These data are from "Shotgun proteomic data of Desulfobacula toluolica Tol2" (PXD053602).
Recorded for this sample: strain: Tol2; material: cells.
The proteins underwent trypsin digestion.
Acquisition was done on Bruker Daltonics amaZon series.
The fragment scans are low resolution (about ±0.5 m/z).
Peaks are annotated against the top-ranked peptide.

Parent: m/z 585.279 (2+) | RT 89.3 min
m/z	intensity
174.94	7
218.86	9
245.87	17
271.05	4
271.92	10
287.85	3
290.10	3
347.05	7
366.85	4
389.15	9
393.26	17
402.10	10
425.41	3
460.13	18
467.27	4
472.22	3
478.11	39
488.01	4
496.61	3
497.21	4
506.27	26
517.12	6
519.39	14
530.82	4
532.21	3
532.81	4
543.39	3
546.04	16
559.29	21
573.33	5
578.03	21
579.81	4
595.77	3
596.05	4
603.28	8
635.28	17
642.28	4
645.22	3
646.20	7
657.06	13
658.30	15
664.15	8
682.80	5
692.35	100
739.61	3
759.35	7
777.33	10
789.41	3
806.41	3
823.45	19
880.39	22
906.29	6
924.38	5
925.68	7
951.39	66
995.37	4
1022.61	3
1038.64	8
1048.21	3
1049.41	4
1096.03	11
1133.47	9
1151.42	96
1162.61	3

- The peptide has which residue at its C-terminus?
  R = arginine.

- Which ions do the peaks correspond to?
  174.94: y1+; 271.92: b3-H2O+; 290.10: b3+; 347.05: b4+; 393.26: y3+; 460.13: b5-H2O+; 478.11: b5+; 506.27: y4+; 517.12: b6-H2O+; 635.28: y5+; 646.20: b7-H2O+; 664.15: b7+; 692.35: y6+; 759.35: b8-H2O+; 777.33: b8+; 806.41: y7-NH3+; 823.45: y7+; 880.39: y8+; 906.29: b9-H2O+; 924.38: b9+; 951.39: y9+; 995.37: b10+; 1038.64: y10+

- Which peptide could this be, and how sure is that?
  MSAGMGELFAR
Certainty: almost certain, 99%

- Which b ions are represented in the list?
  b3, b4, b5, b7, b8, b9 and b10.

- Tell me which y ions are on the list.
  y1, y3, y4, y5, y6, y7, y8, y9 and y10.